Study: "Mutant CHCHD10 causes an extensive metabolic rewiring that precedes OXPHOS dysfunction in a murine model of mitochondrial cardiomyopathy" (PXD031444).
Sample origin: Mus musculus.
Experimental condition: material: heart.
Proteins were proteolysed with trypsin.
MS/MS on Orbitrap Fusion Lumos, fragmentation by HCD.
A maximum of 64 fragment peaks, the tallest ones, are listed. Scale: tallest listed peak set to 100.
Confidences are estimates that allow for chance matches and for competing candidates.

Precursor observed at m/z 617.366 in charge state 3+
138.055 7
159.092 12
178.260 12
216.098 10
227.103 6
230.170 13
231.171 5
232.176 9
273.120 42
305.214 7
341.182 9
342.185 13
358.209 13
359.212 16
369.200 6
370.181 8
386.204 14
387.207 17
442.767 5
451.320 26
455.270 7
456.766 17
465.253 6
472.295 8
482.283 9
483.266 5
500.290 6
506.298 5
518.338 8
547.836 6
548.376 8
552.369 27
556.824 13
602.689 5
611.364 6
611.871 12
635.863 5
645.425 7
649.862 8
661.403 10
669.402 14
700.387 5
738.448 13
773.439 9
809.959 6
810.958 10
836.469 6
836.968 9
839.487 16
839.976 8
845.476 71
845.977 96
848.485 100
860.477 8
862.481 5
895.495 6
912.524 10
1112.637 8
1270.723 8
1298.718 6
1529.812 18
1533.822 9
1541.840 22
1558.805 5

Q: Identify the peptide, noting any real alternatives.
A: (tmtpro)-GRPAPEVTWTK(tmtpro)
Estimated confidence: 99%

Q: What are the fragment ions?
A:
| m/z | ion |
|---|---|
| 159.092 | imm(W) |
| 305.214 | tag ion |
| 451.320 | y1 |
| 456.766 | b6++ |
| 506.298 | b7++ |
| 518.338 | b2 |
| 552.369 | y2 |
| 556.824 | b8++ |
| 611.364 | prec-H2O+++ |
| 649.862 | b9++ |
| 669.402 | b4-NH3 |
| 700.387 | b10++ |
| 738.448 | y3 |
| 839.487 | y4 |
| 895.495 | b6-NH3 |
| 912.524 | b6 |
| 1112.637 | b8 |
| 1270.723 | a9 |
| 1298.718 | b9 |

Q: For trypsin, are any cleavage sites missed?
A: Zero missed sites.

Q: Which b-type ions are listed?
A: b2, b6, b7, b8, b9 and b10.

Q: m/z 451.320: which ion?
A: m/z 451.320: y1, the last residue (K), charge 1+.

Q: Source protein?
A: Titin (Ttn, A2ASS6), residues 22591 to 22601.